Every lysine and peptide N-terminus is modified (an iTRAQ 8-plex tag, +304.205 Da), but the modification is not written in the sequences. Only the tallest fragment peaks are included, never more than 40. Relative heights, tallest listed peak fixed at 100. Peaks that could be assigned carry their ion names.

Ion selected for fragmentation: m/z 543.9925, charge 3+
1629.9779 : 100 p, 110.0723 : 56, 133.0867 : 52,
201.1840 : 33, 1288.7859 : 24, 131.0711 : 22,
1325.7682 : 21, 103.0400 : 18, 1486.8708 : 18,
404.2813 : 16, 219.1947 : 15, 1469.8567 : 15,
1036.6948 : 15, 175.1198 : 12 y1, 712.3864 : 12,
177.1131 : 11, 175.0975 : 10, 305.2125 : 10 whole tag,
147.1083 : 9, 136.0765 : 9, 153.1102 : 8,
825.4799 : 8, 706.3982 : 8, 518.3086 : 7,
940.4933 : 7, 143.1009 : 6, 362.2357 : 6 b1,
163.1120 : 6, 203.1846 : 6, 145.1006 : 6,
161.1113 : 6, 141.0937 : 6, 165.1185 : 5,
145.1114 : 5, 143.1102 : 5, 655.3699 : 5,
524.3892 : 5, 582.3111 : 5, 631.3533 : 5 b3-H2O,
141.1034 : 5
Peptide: GWTVFQKR
Reliability: very weak

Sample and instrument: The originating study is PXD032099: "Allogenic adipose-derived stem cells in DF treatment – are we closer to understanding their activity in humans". Organism: Homo sapiens. enzyme=trypsin. Analysis was carried out on Q Exactive. Peaks come from MaxQuant's processed lists, in which most multiply charged fragments are given as 1+.